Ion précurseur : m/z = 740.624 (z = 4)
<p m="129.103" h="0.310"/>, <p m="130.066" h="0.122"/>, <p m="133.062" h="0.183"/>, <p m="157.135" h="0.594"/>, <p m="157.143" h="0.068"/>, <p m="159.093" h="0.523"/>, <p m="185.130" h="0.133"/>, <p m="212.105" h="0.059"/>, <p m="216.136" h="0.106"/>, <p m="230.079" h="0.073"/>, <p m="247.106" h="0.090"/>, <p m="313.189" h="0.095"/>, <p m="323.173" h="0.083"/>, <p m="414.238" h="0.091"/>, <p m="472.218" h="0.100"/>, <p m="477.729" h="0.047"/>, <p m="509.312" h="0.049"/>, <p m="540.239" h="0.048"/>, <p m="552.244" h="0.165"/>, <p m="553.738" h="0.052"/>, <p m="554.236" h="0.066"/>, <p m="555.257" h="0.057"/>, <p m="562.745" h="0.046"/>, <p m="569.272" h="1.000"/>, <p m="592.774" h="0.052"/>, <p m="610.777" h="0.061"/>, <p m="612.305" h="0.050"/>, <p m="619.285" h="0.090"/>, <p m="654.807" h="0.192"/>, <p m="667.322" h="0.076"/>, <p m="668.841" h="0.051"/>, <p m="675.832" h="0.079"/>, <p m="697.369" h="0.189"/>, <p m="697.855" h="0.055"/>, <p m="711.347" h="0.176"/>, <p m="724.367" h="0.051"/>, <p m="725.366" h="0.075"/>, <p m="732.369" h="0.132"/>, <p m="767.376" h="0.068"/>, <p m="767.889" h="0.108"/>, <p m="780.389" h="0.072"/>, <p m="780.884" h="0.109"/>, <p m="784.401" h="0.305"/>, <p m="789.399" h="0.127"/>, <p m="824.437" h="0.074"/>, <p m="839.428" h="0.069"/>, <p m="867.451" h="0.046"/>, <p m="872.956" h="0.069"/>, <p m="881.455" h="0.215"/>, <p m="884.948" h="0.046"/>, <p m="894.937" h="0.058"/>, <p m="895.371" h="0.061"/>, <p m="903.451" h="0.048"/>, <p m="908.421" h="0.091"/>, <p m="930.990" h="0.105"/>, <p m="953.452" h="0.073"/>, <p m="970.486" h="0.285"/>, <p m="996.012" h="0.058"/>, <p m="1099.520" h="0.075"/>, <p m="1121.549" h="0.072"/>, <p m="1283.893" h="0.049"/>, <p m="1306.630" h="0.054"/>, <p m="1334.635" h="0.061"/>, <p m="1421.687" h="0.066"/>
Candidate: AIQTLN[+0.9840]GHGYDHLILNVEWSKPPQNN
Assignment confidence: very likely, 85%
Modified residues: deamidation on N6
Monoisotopic mass: 2958.4624 Da
Bonds covered: 16 of 25
Protein's organism: Trichoplusia ni
Observed mass: 2958.467 Da
Peaks accounted for: y5 569.27, a2 157.14, immonium W 159.09, y7 784.40, y8 970.49, b16^2 881.46, b12^2 654.81, y6 697.37, y1 133.06, b13^2 711.35, y5-NH3 552.24, b2 185.13, b14^2 767.89, int SK 216.14, b17^2 930.99, y4 472.22, b3 313.19, b4 414.24, y2 247.11, int PPQ 323.17, y9 1099.52, b15^2 824.44, y2-NH3 230.08, y8-NH3 953.45, y7-NH3 767.38, b13 1421.69, b5-H2O 509.31

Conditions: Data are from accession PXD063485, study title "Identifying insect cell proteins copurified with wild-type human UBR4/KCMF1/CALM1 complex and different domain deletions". Taxon: Trichoplusia ni. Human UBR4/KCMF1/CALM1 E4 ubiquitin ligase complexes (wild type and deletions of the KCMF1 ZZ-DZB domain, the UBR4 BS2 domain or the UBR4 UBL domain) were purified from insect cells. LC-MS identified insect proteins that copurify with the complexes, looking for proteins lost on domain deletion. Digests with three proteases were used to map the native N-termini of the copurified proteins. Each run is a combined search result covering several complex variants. Recorded for this sample: strain: High Five cells; material: purified recombinant human UBR4/KCMF1/CALM1 complex with copurified insect proteins; extract: HisTrap affinity and size-exclusion purification. Enzyme: trypsin. Spectra were acquired by HCD fragmentation; the instrument was Orbitrap Exploris 480.